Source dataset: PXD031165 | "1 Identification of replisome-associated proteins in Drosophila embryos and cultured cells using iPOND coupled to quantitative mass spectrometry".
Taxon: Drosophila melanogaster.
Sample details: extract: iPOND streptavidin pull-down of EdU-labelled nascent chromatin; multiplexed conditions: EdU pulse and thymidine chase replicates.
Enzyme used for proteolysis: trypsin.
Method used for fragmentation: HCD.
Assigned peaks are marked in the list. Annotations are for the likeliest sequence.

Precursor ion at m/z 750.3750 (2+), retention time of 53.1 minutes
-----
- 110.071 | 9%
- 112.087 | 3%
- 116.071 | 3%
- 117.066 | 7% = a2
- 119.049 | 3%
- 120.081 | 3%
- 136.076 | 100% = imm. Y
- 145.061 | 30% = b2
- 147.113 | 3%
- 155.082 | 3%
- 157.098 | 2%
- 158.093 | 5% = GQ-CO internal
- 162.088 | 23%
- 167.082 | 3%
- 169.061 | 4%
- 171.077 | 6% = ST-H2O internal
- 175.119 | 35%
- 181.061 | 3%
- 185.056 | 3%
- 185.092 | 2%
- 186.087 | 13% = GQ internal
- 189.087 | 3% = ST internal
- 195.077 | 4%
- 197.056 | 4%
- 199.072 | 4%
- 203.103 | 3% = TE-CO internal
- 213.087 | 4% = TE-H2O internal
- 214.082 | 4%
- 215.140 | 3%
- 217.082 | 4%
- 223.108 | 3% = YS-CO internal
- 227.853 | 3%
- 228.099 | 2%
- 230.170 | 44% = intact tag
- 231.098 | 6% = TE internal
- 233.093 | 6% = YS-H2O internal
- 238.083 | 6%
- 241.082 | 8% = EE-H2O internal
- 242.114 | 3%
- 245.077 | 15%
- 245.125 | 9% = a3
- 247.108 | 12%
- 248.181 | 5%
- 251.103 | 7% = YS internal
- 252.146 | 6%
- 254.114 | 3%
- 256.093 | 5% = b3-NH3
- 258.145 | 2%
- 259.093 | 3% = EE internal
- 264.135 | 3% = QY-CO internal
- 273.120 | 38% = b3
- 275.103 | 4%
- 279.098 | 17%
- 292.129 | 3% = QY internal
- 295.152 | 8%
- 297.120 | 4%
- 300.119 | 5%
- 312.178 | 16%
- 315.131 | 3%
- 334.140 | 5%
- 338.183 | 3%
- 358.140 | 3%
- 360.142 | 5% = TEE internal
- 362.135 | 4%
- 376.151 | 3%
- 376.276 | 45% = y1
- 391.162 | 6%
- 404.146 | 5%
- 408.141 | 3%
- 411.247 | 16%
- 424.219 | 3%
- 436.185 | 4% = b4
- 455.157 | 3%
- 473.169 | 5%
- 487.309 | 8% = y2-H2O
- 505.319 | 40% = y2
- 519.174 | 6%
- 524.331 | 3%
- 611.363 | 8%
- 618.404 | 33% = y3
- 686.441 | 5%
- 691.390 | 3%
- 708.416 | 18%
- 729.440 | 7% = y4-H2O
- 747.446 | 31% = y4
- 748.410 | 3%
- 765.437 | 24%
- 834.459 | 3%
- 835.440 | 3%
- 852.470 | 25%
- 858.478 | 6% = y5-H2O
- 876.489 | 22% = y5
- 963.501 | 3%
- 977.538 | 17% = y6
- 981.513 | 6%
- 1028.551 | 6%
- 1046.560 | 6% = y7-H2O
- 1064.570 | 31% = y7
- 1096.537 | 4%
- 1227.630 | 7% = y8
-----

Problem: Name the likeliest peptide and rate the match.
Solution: SGQYSTEELEK[TMT6plex]
Conf.: very high, 99%

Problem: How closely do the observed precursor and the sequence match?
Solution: m/z calculated: 750.3750. Resulting error: 0.0 ppm.

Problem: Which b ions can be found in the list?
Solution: b2, b3 and b4.

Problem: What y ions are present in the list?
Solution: y1, y2, y3, y4, y5, y6, y7 and y8.

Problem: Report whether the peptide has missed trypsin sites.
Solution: None present.